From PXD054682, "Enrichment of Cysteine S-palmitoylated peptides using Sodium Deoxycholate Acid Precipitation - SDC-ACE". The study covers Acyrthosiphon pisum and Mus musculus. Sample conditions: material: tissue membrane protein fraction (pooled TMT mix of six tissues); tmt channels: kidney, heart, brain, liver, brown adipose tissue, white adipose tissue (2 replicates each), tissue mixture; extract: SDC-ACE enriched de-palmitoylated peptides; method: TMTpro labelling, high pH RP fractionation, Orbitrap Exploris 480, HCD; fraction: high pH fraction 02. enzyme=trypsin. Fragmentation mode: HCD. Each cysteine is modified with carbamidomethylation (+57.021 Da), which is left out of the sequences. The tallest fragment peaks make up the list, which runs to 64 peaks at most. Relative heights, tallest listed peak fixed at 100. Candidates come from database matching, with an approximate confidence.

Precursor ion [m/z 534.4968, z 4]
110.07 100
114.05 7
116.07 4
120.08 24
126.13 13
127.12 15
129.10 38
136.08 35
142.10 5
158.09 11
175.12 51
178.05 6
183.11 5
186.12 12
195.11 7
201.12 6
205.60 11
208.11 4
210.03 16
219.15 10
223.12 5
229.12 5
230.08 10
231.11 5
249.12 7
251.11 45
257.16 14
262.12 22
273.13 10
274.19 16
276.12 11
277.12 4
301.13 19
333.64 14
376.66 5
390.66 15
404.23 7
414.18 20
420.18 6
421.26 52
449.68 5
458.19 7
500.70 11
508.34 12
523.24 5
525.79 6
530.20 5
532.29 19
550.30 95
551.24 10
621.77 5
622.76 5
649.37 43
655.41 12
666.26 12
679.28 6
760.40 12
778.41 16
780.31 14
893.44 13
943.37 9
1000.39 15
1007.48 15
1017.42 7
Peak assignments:
175.12 → y1 +R
274.19 → y2 +V
421.26 → y3 +F
550.30 → y4 +E
649.37 → y5 +V
778.41 → y6 +E
893.44 → y7 +D
1007.48 → y8 +N
114.05 → b1 +[+42.0106]-A
251.11 → b2 +H
414.18 → b3 +Y
551.24 → b4 +H
276.12 → b4++
666.26 → b5 +D
333.64 → b5++
780.31 → b6 +N
390.66 → b6++
943.37 → b7 +Y
1000.39 → b8 +G
500.70 → b8++
621.77 → b10++ +KN
679.28 → b11++ +D
158.09 → y1-NH3
257.16 → y2-NH3
404.23 → y3-NH3
532.29 → y4-H2O
760.40 → y6-H2O
223.12 → a2
523.24 → a4
186.12 → internal-GK
201.12 → internal-EV-CO
229.12 → internal-EV
230.08 → internal-DN
249.12 → internal-EF-CO
273.13 → internal-HY-CO
277.12 → internal-EF
301.13 → internal-HY
458.19 → internal-NDEV
530.20 → internal-YHDN
110.07 → H immonium
120.08 → F immonium
136.08 → Y immonium
ID: [+42.0106]-AHYHDNYGKNDEVEFVR
Estimated confidence: 0.99
Mods: acetylation on the N-terminus
Molecular formula: C94H131N27O31
Calculated mass: 2133.9504 Da
Mass error: +3.6 ppm
Cleavages seen: 16 of 16
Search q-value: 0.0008
Organism: Mus musculus
Order not fixed by the main ion series: none